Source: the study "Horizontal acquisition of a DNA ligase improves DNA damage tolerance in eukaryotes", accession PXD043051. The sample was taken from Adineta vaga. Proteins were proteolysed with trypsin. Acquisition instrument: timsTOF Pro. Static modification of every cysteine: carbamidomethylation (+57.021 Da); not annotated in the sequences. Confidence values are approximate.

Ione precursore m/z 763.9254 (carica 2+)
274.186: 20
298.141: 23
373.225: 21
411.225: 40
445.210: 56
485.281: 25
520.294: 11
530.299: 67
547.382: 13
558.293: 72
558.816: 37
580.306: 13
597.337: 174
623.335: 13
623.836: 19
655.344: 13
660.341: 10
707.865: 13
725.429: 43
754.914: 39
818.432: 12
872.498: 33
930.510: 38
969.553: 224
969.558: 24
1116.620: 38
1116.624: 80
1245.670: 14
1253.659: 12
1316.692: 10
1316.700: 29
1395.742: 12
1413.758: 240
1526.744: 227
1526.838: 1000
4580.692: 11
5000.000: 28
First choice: LPAEFPFKPPEVR - firm
Mods: none
Precursor neutral mass: 1525.836 Da
Stretches of unproven order: P9-E11, V12-R13
Fragment assignments: 274.186 -> y(2)+ | 298.141 -> int(PAE) | 373.225 -> int(PFK) | 411.225 -> b(4)+ | 445.210 -> int(PAEF) | 485.281 -> y(8)++ | 520.294 -> int(FPFK) | 530.299 -> a(5)+ | 558.293 -> b(5)+ | 558.816 -> y(9)++ | 580.306 -> y(5)-NH3+ | 597.337 -> y(5)+ | 623.335 -> y(10)++ | 623.836 -> y(10)++ M+1 | 655.344 -> b(6)+ | 725.429 -> y(6)+ | 754.914 -> precursor-H2O++ | 872.498 -> y(7)+ | 930.510 -> b(8)+ | 969.553 -> y(8)+ | 1116.620 -> y(9)+ | 1245.670 -> y(10)+ | 1253.659 -> b(11)+ | 1316.700 -> y(11)+ | 1395.742 -> y(12)-H2O+ | 1413.758 -> y(12)+ | 1526.838 -> precursor+